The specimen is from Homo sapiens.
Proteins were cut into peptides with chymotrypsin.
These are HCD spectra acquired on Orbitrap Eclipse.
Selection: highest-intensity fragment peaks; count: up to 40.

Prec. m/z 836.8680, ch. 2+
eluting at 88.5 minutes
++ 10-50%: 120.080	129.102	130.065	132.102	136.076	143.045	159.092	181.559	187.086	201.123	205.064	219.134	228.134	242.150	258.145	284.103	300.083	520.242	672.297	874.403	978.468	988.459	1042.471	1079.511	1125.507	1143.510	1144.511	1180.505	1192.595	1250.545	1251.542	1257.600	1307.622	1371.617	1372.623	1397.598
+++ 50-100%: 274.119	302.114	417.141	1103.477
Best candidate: DWDLTSRNDFM(ox)GSL
Match confidence: secure
Other possibilities: none in contention
Chemical formula: C71H105N19O26S
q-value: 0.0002
Source protein: Protein kinase C beta type (PRKCB, P05771)
Observed mass: 1671.721 Da
Order not shown by the fragments: D1-W2, S6-R7
Identified fragments: F immonium = 120.08, y1 = 132.10, W immonium = 159.09, y2-18 = 201.12, int M(ox)G = 205.06, y2 = 219.13, y3-18 = 258.15, a2 = 274.12, b2-18 = 284.10, b2 = 302.11, b3 = 417.14, b7 = 874.40, y9-64 = 978.47, b8 = 988.46, y9 = 1042.47, y10-64 = 1079.51, b9 = 1103.48, y10-18 = 1125.51, y10 = 1143.51, y10 13C = 1144.51, y11-64 = 1192.60, b10 = 1250.55, b10 13C = 1251.54, y12-64 = 1307.62, y12 = 1371.62, y12 13C = 1372.62, b11 = 1397.60